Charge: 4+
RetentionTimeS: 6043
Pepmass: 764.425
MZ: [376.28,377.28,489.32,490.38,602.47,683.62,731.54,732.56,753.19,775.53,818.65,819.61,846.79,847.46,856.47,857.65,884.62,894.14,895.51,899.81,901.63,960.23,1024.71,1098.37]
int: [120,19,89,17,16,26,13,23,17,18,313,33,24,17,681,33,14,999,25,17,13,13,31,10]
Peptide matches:
* [TMT6plex]-K[TMT6plex]HPNEIC[Nethylmaleimide]VPMSVEFEELLK[TMT6plex], 0.90
Elemental formula: C130[13C]12H227N28[15N]3O38S2
Bond coverage: 5 of 18
Source protein: Splicing factor 3A subunit 3 (Sf3a3, Q9D554)
Location: 97-115
Measured neutral mass: 3053.671 Da
Order not shown by the fragments: K1-E13
Assigned peaks: 376.28 -> y1; 377.28 -> y1 13C; 489.32 -> y2; 490.38 -> y2 13C; 683.62 -> b13 3+; 732.56 -> b14 3+; 818.65 -> b16 3+; 856.47 -> b17 3+; 894.14 -> b18 3+; 1024.71 -> b13 2+

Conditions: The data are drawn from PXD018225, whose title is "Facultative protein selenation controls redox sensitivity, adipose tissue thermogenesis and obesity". Organism: Mus musculus. Enzymatic digestion was performed using trypsin. The mass spectrometer used was LTQ Orbitrap Velos, with CID as the fragmentation method. MS2 resolution: low (0.5 m/z tolerance).